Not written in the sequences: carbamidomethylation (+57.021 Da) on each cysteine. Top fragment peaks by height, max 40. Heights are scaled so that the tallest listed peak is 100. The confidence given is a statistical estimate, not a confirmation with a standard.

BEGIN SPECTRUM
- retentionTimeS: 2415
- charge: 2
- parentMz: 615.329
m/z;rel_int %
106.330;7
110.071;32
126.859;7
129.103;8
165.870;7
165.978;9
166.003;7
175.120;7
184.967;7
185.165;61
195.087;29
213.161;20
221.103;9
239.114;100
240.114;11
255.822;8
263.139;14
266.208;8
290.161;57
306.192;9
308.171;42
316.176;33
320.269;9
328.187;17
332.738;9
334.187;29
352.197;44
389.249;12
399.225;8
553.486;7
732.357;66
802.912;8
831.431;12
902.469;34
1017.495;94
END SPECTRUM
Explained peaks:
175.12 y1+ +R
389.25 y3+ +LT
732.36 y6+ +NND
831.43 y7+ +V
902.47 y8+ +A
1017.50 y9+ +D
213.16 b2+ +VL
328.19 b3+ +D
399.23 b4+ +A
185.17 a2+
Likeliest peptide: VLDAVNNDLTR, 99%
Formula: C51H88N16O19
Share of listed intensity explained: 39%
Bonds covered: 6 of 10
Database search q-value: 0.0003
Measured neutral mass: 1228.643 Da
Order taken from the database: V1-L2, N6-D8, L9-T10

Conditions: The biological material was derived from Bacillus amyloliquefaciens. The sample: strain: Ba168 (CGMCC 6462); material: culture supernatant proteins; medium: inorganic nitrogen medium (glucose, ammonium sulfate); time: 72 h; extract: ammonium sulfate precipitate, tryptic digest. The peptides come from proteins digested with trypsin. Measured on Q Exactive.